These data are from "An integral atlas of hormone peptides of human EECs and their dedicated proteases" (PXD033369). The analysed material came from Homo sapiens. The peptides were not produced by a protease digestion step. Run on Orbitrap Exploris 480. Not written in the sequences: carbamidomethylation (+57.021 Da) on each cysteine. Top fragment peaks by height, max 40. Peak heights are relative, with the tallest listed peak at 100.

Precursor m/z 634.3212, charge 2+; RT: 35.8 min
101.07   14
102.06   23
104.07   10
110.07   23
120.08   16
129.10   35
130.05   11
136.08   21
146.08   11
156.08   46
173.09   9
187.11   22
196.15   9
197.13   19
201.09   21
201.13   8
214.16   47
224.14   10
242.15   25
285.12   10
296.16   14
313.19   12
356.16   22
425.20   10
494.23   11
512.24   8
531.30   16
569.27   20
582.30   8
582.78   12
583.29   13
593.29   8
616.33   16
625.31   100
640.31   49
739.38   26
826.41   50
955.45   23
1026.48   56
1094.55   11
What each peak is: y1 at 156.08 | y2 at 285.12 | y3 at 356.16 | y5 at 569.27 | y6 at 640.31 | y7 at 739.38 | y8 at 826.41 | y9 at 955.45 | y10 at 1026.48 | b2 at 242.15 | b3 at 313.19 | b2-H2O at 224.14 | b3-NH3 at 296.16 | b4-NH3 at 425.20 | b5-NH3 at 512.24 | b11-H2O at 1094.55 | a1 at 101.07 | a2 at 214.16 | precursor-H2O^2+ at 625.31 | internal AE-CO at 173.09 | internal SV at 187.11 | internal AE at 201.09 | imm E at 102.06 | imm H at 110.07
Sequence: QLAESVANVAEH
Match confidence: 99%
Modified residues: none; Monoisotopic mass: 1266.6204 Da; Precursor mass error: +5.8 ppm; Cleavages seen: 9 of 11; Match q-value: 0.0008; Protein: Epidermal growth factor receptor kinase substrate 8 (EPS8, Q12929); Residues: 455-466; Organism: Homo sapiens; Measured neutral mass: 1266.628 Da; Order not shown by the fragments: Q1-L2, N8-V9